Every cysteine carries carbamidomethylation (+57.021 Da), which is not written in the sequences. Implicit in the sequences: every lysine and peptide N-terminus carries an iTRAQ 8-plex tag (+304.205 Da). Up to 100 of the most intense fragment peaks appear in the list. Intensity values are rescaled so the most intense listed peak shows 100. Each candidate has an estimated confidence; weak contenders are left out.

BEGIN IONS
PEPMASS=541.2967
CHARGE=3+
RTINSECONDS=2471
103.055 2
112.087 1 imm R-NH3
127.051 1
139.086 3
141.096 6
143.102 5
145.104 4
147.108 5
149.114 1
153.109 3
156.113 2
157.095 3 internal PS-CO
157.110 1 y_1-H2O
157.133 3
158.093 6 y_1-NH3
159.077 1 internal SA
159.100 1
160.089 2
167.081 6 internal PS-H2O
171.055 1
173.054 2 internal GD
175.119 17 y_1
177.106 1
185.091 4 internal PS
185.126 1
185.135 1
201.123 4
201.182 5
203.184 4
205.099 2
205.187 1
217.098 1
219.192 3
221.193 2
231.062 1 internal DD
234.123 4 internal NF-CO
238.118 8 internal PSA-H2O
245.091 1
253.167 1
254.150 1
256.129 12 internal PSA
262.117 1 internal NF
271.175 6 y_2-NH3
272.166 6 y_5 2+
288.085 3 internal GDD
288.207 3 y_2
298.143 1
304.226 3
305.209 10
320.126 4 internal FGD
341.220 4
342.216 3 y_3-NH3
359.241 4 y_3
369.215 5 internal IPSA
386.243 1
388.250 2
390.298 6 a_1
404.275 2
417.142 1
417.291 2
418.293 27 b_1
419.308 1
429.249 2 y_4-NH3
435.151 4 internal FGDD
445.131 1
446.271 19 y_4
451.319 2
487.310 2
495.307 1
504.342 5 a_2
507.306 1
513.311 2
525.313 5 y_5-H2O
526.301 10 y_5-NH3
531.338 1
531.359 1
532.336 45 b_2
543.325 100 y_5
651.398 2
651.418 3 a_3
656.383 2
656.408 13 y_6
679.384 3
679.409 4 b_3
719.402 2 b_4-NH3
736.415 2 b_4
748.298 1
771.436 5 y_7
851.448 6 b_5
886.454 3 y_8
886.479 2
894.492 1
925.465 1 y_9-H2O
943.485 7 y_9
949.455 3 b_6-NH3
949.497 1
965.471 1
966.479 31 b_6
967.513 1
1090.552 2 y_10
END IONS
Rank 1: LNFGDDIPSALR - 99%
Modified residues: only the fixed ones | Elemental formula: C65[13C]7H116N19[15N]O22 | Intensity explained: 77% | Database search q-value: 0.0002 | Taxon: Mus musculus | Order not shown by the fragments: none

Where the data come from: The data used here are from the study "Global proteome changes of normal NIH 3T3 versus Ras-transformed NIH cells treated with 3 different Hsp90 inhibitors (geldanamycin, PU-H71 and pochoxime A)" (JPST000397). The origin of the sample is Mus musculus. Sample details: material: cultured fibroblast cells; time: 24 h treatment; medium: DMEM with 10% fetal bovine serum; mixed in run: normal NIH-3T3 and Ras-transformed NIH-3T3 cells treated with vehicle (DMSO), geldanamycin, PU-H71 or pochoxime A. The protease here was trypsin. The mass spectrometer used for acquisition was TripleTOF 5600.